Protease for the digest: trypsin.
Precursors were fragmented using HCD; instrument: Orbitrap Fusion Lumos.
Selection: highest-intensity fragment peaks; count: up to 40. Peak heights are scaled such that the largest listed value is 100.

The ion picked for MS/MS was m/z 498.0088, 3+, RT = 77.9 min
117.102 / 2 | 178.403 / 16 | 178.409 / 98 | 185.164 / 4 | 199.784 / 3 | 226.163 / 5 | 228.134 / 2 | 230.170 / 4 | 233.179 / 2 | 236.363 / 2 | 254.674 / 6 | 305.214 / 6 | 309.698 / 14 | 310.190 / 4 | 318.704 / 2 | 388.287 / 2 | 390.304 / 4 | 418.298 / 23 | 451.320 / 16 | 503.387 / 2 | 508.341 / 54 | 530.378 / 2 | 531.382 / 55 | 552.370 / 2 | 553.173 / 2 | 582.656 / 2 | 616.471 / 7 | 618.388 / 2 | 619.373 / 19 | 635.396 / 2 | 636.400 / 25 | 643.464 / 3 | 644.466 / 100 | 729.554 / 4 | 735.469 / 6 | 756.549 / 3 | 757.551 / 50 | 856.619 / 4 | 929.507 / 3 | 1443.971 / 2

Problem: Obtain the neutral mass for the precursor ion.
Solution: 1491.005 Da; that is (m/z − 1.00728) times 3.

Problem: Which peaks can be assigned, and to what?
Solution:
y1 +K[+304.2071] 451.320
y1++ 226.163
y2 +G 508.341
y2++ 254.674
y3 +Q 636.400
y3++ 318.704
y4 +V 735.469
b1 +[+304.2071]-L 418.298
b2 +L 531.382
b3 +L 644.466
b4 +L 757.551
b5 +V 856.619
y3-H2O 618.388
y3-NH3 619.373
y3-NH3++ 310.190
a1 390.304
a2 503.387
a3 616.471
a4 729.554
int. VQ 228.134
cleaved tag 305.214

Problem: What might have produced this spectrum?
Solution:
  [+304.2071]-LLLLVQGK[+304.2071] | high, 99%

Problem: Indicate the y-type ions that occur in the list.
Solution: y1, y2, y3 and y4.

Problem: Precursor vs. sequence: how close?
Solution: The error is 0.0 ppm relative to the theoretical m/z of 498.0088.